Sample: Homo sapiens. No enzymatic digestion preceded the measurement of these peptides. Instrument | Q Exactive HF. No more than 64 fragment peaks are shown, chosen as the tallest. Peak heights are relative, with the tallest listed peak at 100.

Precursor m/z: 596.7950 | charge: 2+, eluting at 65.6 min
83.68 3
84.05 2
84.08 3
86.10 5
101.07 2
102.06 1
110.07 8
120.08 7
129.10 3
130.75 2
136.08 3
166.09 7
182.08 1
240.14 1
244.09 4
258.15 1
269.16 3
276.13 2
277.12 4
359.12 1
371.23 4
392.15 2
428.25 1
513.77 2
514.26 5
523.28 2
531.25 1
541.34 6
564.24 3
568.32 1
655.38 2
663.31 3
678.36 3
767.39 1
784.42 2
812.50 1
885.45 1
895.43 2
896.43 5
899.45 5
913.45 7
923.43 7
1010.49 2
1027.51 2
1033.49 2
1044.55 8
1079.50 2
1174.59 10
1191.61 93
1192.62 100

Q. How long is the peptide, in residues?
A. A total of 10 residues.

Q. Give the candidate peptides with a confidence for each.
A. KEIGINEDQF 99%

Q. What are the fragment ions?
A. 166.09 -> y1, 258.15 -> b2, 371.23 -> b3, 428.25 -> b4, 541.34 -> b5, 655.38 -> b6, 784.42 -> b7, 899.45 -> b8, 1027.51 -> b9, 276.13 -> y2-H2O, 277.12 -> y2-NH3, 392.15 -> y3-NH3, 240.14 -> b2-H2O, 84.05 -> imm(E-H2O), 84.08 -> imm(K-NH3), 86.10 -> imm(L/I), 101.07 -> imm(Q), 102.06 -> imm(E), 120.08 -> imm(F)

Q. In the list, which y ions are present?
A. y1.